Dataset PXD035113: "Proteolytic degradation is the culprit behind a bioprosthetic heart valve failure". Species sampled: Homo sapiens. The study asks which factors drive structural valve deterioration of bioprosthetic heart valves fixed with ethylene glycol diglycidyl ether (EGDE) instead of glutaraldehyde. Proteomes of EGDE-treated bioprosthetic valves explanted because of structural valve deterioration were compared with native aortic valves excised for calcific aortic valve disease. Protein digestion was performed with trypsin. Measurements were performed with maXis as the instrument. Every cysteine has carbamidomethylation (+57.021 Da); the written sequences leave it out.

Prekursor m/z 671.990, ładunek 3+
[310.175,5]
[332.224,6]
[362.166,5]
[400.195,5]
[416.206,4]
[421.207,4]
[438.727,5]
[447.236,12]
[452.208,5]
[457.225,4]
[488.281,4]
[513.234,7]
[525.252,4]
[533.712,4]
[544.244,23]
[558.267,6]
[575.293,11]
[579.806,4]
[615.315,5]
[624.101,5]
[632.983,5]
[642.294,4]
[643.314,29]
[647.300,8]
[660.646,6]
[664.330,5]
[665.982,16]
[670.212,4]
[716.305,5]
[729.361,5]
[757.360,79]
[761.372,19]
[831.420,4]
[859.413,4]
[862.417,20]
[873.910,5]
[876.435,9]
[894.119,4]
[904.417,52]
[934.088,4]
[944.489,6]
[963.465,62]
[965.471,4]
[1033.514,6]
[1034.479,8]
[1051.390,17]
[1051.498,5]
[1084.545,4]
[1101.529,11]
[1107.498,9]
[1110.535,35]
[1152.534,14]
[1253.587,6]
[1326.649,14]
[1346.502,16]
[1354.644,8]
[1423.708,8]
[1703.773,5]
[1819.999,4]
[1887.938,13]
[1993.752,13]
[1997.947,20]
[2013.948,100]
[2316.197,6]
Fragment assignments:
2013.948 p
757.360 b7
963.465 y7
904.417 b8
1110.535 y8
643.314 b6
544.244 b5
862.417 y6
761.372 y5
665.982 p-H2O^3
1152.534 b10
447.236 y3
575.293 y4
876.435 a8
1253.587 b11
558.267 y4-NH3
729.361 a7
400.195 b3
1051.498 b9
615.315 a6
310.175 y2
Interpretation: RQDGSVNFFTTWQHYK (almost certain)
Elemental formula: C92H128N26O26
Theoretical neutral mass: 2012.9493 Da
Share of listed intensity explained: 64%
Backbone bonds with an ion: 11 of 15
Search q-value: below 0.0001
Protein: Angiopoietin-related protein 6 (ANGPTL6, Q8NI99)
Position in protein: 302-317
Organism: Homo sapiens
Observed mass: 2012.948 Da